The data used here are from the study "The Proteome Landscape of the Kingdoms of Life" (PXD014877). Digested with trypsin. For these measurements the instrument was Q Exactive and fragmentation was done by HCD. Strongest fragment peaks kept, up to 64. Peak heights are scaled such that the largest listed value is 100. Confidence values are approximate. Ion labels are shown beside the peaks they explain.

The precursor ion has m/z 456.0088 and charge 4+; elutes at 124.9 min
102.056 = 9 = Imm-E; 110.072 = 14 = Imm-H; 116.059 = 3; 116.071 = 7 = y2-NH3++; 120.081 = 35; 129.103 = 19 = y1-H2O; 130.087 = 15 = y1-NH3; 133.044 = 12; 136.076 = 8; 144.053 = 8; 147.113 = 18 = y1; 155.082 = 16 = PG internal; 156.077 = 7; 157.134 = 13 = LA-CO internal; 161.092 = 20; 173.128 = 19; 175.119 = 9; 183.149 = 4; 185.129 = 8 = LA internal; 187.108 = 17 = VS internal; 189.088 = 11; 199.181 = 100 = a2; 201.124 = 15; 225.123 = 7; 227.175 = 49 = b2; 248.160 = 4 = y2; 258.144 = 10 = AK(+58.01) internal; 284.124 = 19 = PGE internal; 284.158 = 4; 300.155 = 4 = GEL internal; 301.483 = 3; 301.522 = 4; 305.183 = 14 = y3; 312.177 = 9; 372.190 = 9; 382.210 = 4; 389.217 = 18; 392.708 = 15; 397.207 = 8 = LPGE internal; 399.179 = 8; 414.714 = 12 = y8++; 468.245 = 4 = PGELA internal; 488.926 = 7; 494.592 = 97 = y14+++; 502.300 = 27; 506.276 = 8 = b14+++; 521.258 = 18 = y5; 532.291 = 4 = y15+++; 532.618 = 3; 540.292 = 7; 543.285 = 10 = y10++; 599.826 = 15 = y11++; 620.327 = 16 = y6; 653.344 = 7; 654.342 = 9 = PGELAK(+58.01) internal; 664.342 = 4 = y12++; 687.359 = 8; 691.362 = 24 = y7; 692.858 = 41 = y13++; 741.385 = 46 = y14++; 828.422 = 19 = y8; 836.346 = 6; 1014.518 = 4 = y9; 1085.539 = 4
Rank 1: LLLPGELAK(+58.01)HAVSEGTK
Reliability: likely
Alternative assignments: none
Neutral mass: 1820.006 Da